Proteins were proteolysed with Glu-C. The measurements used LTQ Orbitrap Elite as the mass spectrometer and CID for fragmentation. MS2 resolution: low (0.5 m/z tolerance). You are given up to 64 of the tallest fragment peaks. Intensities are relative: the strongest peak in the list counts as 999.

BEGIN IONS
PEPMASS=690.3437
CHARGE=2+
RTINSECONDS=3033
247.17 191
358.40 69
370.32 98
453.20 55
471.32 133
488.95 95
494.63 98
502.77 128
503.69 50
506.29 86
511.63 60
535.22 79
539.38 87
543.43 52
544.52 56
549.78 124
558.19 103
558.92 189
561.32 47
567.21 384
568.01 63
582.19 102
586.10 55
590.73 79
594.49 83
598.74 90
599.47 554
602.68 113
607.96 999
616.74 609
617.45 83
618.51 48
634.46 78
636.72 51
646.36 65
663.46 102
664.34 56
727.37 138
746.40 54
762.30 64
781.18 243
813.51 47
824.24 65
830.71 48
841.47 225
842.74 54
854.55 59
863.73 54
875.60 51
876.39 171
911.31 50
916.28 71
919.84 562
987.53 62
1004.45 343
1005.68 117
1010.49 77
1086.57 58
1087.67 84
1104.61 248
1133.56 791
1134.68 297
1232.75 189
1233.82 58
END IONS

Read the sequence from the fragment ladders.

Neutral mass 1378.673 Da (precursor m/z 690.3437, 2+).

y series, read from the C-terminus, beginning at water plus a proton (19.018):
y2 247.17: +228.15 = possibly D + L/I, or E + V, or M + P, or N + N (order not shown)
y4 539.38: +292.21 = possibly E + Y (order not shown)
y6 781.18: +241.80 = possibly E + L/I, or K/Q + N (order not shown)
y8 1010.49: +229.31 = possibly D + N, or K/Q + T (order not shown)
From the last y ion up to MH+: 369.19 = a gap (residues unknown)

b series (read from the N-terminus; start 1.007, a proton):
b? 370.32: +369.31 = a gap (residues unknown)
b? 471.32: +101.00 = T
b? 599.47: +128.15 = K/Q
b? 727.37: +127.90 = K/Q
b? 841.47: +114.10 = N
b? 1004.45: +162.98 = Y
b? 1133.56: +129.11 = E
b? 1232.75: +99.19 = V
Last b -> MH+ - H2O (whole peptide): 128.92 = E

That gives [369.31]T(K/Q)(K/Q)NYEVE; these steps do not settle the rest.

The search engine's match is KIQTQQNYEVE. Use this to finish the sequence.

369.31 Da is KIQ, whose residues add up to 369.238.
Its calculated mass is 1378.673 Da, and the precursor gives 1378.673.

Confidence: secure
Ions assigned: 247.17 is y2 | 539.38 is y4 | 781.18 is y6 | 1010.49 is y8 | 370.32 is b3 | 471.32 is b4 | 599.47 is b5 | 727.37 is b6 | 841.47 is b7 | 1004.45 is b8 | 502.77 is b8 2+ | 1133.56 is b9 | 567.21 is b9 2+ | 1232.75 is b10 | 616.74 is b10 2+ | 453.20 is b4-H2O | 987.53 is b8-NH3 | 813.51 is a7 | 1134.68 is b9 isotope | 1233.82 is b10 isotope